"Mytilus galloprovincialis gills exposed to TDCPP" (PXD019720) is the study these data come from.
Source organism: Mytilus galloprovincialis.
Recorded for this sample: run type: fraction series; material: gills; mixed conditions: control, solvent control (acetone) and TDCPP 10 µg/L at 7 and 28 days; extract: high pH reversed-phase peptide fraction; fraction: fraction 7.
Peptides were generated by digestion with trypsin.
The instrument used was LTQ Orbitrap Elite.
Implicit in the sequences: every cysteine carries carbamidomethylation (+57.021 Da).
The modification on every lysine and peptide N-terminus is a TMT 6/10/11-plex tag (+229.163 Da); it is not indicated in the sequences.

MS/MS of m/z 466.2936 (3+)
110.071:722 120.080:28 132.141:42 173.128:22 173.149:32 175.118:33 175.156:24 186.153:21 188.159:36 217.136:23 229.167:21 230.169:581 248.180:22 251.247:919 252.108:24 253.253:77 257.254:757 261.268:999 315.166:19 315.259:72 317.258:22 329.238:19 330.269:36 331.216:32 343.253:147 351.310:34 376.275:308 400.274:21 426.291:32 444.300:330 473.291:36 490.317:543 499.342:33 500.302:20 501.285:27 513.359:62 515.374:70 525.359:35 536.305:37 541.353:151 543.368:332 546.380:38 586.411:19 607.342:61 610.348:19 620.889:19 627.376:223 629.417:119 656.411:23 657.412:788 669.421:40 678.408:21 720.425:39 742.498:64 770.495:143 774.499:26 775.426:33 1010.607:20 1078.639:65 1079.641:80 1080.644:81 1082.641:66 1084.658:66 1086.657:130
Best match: ITVNIHNK
Est. probability: 0.99
Not ruled out: nothing close
Modifications: only the fixed ones | Calculated monoisotopic mass: 1395.8604 Da | Cleavages seen: 7 of 7 | Protein match: Uncharacterized protein (MGAL_10B084488, A0A8B6G2Q0) | Location: 184-191 | Species: Mytilus galloprovincialis | Measured neutral mass: 1395.859 Da | Order not fixed by the main ion series: none
Peak assignments: [(110.071, "Imm-H"), (230.169, "intact tag"), (252.108, "int(HN)"), (315.166, "int(TVN)"), (315.259, "a1"), (343.253, "b1"), (376.275, "y1"), (426.291, "b2-18"), (444.300, "b2"), (473.291, "y2-17"), (490.317, "y2"), (515.374, "a3"), (525.359, "b3-18"), (543.368, "b3"), (610.348, "y3-17"), (627.376, "y3"), (629.417, "a4"), (657.412, "b4"), (742.498, "a5"), (770.495, "b5")]
Further peaks fit a co-eluting peptide: TPLHLACK, charge 3, m/z 466.62; its peaks: y2 536.305, b3 541.353, y3 607.342, b4 678.408, y4 720.425